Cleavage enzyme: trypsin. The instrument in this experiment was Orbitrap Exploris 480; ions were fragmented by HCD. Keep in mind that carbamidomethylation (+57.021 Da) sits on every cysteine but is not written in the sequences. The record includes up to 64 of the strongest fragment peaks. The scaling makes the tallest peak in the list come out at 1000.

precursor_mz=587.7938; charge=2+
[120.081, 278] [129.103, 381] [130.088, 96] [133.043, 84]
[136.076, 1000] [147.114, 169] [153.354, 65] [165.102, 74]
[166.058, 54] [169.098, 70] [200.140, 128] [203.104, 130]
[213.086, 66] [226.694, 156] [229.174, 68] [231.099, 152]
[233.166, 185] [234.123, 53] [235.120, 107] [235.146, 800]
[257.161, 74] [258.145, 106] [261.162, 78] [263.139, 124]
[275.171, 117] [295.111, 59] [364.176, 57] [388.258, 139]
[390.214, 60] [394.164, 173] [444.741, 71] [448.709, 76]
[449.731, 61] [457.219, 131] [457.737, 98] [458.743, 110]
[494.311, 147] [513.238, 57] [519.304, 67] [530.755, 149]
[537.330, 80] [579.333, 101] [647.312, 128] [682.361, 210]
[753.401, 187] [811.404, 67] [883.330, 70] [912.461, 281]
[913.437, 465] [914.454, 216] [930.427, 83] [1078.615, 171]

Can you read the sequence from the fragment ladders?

A neutral mass of 1173.573 Da follows from the precursor at m/z 587.7938 with charge 2+.

y ions, from the C-terminus, starting at water plus a proton (19.018):
y1 147.114: +128.096 = K
y2 275.171: +128.057 = Q
y3 388.258: +113.087 = L/I
y4 519.304: +131.046 = M
y5 682.361: +163.057 = Y
y6 811.404: +129.043 = E
y7 912.461: +101.057 = T
From the last y ion to the intact peptide (MH+): 262.12 = a gap, perhaps V + Y

Putting the steps together: [gap 262.12]TEYMLQK. This is not a full sequence. Leu and Ile weigh the same, so both are written L.

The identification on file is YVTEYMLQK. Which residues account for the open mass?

262.12 = YV (calculated 262.132)
Whole peptide: calculated 1173.574 Da, measured 1173.573.

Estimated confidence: firm, 99%
Labelled peaks: 147.114: y1, 275.171: y2, 388.258: y3, 519.304: y4, 682.361: y5, 811.404: y6, 912.461: y7, 263.139: b2, 129.103: y1-H2O, 130.088: y1-NH3, 257.161: y2-H2O, 258.145: y2-NH3, 235.146: a2, 394.164: TEY internal, 136.076: immonium Y